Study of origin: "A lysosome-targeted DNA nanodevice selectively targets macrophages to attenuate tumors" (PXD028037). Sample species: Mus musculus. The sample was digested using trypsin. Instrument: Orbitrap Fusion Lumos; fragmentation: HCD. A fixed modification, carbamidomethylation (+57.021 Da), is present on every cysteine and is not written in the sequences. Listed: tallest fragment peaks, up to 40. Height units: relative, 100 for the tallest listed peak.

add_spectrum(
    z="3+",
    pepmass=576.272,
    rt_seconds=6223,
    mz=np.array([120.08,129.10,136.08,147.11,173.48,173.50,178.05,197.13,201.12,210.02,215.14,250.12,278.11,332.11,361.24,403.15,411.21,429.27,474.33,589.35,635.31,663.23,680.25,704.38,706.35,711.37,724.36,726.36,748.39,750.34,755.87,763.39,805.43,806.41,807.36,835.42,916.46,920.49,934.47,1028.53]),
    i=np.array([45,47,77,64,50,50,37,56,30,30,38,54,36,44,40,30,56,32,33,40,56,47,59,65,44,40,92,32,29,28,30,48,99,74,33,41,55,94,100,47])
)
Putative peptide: NYTDDAIETDDLTIK (confidence 0.99)
Formula: C73H115N17O31
Calculated mass: 1725.7945 Da
Intensity explained: 43%
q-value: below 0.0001
Protein: Proteasome subunit alpha type-7 (Psma7, Q9Z2U0)
Marked peaks:
y1-H2O+ 129.10
Y immonium 136.08
y1+ 147.11
a2+ 250.12
b2+ 278.11
internal-TDD 332.11
y3+ 361.24
y4+ 474.33
y5+ 589.35
b6-NH3+ 663.23
b6+ 680.25
y6+ 704.38
y7+ 805.43
y8-H2O+ 916.46
y8+ 934.47
Likely co-fragmented peptide: EGESLEDLMK [z=2] - b4+ 403.15, y5+ 635.31, y6+ 748.39, y7+ 835.42